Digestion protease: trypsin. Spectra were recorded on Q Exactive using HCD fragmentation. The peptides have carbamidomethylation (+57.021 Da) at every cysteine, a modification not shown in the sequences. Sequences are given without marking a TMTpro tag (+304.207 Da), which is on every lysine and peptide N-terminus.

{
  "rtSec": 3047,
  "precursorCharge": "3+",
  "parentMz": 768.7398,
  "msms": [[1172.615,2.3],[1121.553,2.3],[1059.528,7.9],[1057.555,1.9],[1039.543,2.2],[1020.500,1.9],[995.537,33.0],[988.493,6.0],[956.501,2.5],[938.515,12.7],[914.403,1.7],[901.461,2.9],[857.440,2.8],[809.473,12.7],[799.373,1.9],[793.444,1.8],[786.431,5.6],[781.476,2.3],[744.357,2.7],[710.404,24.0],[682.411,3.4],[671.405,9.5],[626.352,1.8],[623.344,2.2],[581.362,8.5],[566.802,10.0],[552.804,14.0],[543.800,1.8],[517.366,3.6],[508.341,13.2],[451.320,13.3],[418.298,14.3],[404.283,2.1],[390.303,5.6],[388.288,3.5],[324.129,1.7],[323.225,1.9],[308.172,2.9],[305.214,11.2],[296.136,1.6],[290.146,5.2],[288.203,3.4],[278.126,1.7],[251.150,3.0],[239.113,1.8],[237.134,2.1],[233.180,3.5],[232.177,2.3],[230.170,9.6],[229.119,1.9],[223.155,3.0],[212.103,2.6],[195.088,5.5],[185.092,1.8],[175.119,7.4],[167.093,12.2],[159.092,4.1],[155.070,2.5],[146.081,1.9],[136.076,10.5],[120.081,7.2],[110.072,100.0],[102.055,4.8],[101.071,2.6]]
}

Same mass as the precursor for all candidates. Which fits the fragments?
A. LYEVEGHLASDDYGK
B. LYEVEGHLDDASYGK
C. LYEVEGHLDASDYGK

Select A (LYEVEGHLASDDYGK).

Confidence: almost certain, 99%
Peak annotations:
ion	m/z
immonium E	102.06
immonium H	110.07
immonium Y	136.08
int GH-CO	167.09
int GH	195.09
int HL-CO	223.16
int EV	229.12
int HL	251.15
cleaved tag	305.21
int GHL	308.17
int EGH	324.13
a1+	390.30
b1+	418.30
y1+	451.32
y2+	508.34
b7++	566.80
b2+	581.36
b8++	623.34
y3+	671.41
a3+	682.41
b3+	710.40
a4+	781.48
y4+	786.43
b4+	809.47
y5+	901.46
b5+	938.52
y6+	988.49
b6+	995.54
y7+	1059.53
y8+	1172.62